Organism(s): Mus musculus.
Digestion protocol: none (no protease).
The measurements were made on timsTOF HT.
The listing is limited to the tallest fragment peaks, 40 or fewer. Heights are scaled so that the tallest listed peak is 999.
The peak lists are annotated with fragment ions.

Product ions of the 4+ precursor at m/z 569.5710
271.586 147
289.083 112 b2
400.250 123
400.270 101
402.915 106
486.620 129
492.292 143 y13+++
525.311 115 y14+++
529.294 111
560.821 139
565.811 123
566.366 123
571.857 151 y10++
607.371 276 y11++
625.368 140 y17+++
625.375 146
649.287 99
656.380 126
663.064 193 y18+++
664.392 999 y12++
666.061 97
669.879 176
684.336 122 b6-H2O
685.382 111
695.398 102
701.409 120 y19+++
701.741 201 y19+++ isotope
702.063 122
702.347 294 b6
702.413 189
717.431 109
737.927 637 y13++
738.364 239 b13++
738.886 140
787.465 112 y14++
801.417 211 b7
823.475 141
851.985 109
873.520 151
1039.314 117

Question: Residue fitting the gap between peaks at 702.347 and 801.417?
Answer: The spacing of 99.070 matches valine (V), whose residue mass is 99.068.

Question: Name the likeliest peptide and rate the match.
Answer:
1. (+42.01)-MDLKTAVFNAARDGKLRLLT | 0.99